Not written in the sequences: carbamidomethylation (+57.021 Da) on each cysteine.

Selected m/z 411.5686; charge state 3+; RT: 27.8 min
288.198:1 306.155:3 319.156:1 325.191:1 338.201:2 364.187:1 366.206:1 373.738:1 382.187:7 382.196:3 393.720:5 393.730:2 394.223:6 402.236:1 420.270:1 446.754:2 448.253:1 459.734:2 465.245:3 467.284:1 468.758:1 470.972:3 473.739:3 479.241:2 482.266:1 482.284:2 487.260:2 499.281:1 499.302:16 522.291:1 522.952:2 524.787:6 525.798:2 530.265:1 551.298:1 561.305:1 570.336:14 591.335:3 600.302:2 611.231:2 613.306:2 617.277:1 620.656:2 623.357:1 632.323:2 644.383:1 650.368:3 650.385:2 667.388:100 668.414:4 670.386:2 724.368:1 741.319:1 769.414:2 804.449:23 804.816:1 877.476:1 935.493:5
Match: AIIMHPAPINR, probability 0.99
Mods: none | Chemical formula: C55H93N17O13S | Monoisotopic mass: 1231.6859 Da | Error: -1.6 ppm | Backbone bonds with an ion: 6 of 10 | Taxon: Chryseobacterium nematophagum | Measured neutral mass: 1231.684 Da | Order not shown by the fragments: A1-I2, P8-R11
Identified fragments:
y6	667.388
y7	804.449
y4	499.302
y5	570.336
y9²⁺	524.787
y8	935.493
int HPA	306.155
y6-NH3	650.368
y8-NH3²⁺	459.734
int IMHP	479.241
y4-NH3	482.266

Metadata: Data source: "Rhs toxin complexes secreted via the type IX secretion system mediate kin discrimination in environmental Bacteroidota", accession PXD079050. In terms of species, the sample is from Chryseobacterium nematophagum. The sample: material: culture supernatant (secreted proteins); time: overnight culture; extract: TCA precipitation. The protease here was trypsin. Data were collected on timsTOF HT.